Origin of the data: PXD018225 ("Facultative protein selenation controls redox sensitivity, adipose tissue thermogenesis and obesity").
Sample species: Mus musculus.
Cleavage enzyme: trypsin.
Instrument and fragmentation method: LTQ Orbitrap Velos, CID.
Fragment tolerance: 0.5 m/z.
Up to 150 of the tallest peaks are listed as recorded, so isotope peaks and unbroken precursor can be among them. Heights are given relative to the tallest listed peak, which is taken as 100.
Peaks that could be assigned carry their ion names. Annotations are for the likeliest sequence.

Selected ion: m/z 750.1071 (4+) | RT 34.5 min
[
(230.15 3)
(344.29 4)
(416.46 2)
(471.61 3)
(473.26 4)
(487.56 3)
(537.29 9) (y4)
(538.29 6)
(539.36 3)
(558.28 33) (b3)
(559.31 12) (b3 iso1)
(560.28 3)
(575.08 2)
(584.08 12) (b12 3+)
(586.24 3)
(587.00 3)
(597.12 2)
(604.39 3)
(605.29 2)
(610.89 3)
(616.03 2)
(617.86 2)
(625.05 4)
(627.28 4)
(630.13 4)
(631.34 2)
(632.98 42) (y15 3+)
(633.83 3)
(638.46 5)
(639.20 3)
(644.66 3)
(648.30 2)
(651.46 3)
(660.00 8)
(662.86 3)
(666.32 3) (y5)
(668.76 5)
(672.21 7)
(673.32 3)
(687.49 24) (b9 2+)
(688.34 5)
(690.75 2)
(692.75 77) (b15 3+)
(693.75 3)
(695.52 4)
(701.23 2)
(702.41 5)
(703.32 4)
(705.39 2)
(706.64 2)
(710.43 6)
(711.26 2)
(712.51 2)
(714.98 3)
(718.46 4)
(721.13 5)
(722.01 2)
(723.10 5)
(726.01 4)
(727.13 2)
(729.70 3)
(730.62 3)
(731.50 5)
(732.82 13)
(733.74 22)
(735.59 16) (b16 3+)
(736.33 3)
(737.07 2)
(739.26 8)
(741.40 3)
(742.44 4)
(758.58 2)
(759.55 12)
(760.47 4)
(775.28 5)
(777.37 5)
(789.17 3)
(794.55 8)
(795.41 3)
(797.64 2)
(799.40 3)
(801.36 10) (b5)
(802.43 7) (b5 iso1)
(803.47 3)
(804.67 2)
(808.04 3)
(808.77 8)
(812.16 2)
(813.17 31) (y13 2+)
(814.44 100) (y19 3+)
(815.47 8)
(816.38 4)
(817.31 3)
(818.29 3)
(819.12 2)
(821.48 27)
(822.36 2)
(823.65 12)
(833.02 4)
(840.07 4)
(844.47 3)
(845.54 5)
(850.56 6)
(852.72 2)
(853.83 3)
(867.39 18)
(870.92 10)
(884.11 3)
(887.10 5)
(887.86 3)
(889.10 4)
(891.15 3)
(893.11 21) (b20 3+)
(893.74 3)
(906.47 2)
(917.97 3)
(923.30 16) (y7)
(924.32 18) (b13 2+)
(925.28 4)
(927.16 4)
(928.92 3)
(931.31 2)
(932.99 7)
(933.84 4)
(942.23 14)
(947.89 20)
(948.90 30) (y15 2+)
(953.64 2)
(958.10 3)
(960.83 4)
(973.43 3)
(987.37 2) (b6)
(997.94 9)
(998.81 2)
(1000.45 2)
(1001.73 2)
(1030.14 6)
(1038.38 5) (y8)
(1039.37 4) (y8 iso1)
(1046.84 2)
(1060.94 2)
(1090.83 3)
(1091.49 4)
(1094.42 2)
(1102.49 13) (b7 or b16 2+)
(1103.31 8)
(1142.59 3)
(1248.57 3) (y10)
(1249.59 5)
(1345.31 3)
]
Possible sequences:
- (tmt)-NVDNEWDRDYGRPLDEQESQFR, probability 99%
Mods: a TMT 6/10/11-plex tag on the N-terminus | Molecular formula: C125[13C]4H190N37[15N]O45 | Precursor mass error: +4.7 ppm | Intensity explained: 46% | Measured neutral mass: 2996.399 Da | Order taken from the database: N1-D3, N4-E5, R8-D9, Y10-R12, S19-Q20, F21-R22